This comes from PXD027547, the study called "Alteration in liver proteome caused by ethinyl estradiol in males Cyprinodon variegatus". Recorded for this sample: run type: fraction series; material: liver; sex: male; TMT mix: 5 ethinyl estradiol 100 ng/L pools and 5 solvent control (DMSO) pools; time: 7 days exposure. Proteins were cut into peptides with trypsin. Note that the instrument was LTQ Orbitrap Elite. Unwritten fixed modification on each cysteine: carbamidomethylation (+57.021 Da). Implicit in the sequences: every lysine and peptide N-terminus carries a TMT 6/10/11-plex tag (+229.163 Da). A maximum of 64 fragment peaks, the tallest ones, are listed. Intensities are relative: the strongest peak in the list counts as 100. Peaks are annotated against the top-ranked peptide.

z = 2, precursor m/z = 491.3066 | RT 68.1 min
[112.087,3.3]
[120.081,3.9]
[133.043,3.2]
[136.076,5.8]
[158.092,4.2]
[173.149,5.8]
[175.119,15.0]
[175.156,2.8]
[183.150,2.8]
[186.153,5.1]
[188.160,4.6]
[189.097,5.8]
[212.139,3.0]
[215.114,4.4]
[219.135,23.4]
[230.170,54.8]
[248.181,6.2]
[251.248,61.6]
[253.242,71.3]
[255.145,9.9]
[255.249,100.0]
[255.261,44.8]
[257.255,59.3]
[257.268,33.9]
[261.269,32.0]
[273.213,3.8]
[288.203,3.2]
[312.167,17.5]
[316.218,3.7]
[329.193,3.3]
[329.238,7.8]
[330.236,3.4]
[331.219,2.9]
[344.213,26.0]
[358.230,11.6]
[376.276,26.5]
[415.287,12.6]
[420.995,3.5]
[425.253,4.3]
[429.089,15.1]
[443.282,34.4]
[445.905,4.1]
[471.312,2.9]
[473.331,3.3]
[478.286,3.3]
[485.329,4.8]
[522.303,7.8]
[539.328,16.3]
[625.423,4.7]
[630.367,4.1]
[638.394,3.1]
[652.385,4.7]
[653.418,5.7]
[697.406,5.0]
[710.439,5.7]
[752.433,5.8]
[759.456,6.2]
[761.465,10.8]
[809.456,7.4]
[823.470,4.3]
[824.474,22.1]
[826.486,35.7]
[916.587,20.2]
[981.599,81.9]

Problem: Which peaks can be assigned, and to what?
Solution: 175.119 y1 +R | 329.193 y3 +GP | 539.328 y5 +PL | 638.394 y6 +V | 344.213 b1 +N | 443.282 b2 +V | 653.418 b4 +PL | 710.439 b5 +G | 158.092 y1-NH3 | 255.145 y2-NH3 | 312.167 y3-NH3 | 425.253 y4-NH3 | 522.303 y5-NH3 | 316.218 a1 | 415.287 a2 | 625.423 a4 | 981.599 prec | 112.087 immonium R-NH3 | 230.170 cleaved tag

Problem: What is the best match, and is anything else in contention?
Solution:
#1 NVPLGPR [confident]

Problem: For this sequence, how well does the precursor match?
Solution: Compared with the calculated m/z (491.3058), the error amounts to +1.7 ppm.

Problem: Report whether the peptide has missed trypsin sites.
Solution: None were missed.

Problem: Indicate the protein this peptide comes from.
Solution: Si:ch211-210c8.6 (A0A3Q2DYS3), residues 143 to 149.

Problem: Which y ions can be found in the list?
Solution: y1, y3, y5 and y6.